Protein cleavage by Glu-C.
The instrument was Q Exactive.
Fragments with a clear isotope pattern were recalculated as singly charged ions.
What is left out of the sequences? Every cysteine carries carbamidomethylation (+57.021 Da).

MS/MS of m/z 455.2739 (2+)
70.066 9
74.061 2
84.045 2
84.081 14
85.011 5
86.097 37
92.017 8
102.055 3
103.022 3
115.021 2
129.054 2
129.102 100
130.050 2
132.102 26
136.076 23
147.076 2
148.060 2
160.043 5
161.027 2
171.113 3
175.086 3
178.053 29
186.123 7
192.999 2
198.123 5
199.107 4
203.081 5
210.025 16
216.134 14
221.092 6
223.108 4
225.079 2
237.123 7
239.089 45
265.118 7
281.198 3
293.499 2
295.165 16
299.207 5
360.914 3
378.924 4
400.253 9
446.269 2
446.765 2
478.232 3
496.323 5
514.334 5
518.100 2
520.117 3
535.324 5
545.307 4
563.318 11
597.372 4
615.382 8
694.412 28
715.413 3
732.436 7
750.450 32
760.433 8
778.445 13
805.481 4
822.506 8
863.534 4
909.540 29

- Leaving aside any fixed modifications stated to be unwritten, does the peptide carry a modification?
  No, none to report.

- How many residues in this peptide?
  The peptide is 8 residues long.

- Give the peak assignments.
  132.102: y1 +L
295.165: y2 +Y
694.412: y6
822.506: y7 +K
216.134: b2 +SK
514.334: b5 +GKI
615.382: b6 +T
778.445: b7 +Y
805.481: y7-NH3
198.123: b2-H2O
199.107: b2-NH3
496.323: b5-H2O
597.372: b6-H2O
760.433: b7-H2O
750.450: a7
446.269: precursor-H2O++
446.765: precursor-NH3++
909.540: precursor
299.207: GKI internal
400.253: GKIT internal
74.061: imm T
84.081: imm K-NH3
86.097: imm L/I
136.076: imm Y

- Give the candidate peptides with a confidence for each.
  1. SKGKITYL, very strong